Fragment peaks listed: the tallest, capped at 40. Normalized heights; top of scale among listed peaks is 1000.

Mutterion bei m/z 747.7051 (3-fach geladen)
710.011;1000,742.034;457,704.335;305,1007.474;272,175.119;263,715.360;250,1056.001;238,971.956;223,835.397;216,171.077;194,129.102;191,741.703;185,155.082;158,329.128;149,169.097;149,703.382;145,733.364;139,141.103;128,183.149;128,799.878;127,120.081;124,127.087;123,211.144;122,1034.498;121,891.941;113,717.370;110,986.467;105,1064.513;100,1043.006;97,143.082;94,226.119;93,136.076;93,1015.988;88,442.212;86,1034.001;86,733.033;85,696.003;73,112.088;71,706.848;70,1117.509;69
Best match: IPAC(+57.02)IAGERRYGTC(+57.02)IYQGR
P(correct): 90%
PTMs: carbamidomethylation on C4 and carbamidomethylation on C14 | Molecular formula: C95H153N31O28S2 | Mass error: -0.4 ppm | Measured neutral mass: 2240.093 Da
Fragment assignments:
y1 +R 175.119
y9 1117.509
y11++ +RR 715.360
y17++ 1015.988
y18++ +P 1064.513
y18+++ 710.011
b2 +IP 211.144
b4 +AC(+57.02) 442.212
b18++ 1034.001
y11-NH3++ 706.848
y13-NH3++ 799.878
y14-NH3++ 835.397
y15-NH3++ 891.941
y16-NH3++ 971.956
y17-NH3++ 1007.474
y18-NH3++ 1056.001
a2 183.149
p-H2O+++ 741.703
p-NH3+++ 742.034
internal-PA-CO 141.103
internal-PA 169.097
internal-PAC(+57.02) 329.128
immonium R-NH3 112.088
immonium Y 136.076
b18++ 13C 1034.498

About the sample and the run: Organism: Homo sapiens. The proteins had been digested by trypsin. MS2 fragmentation method: HCD.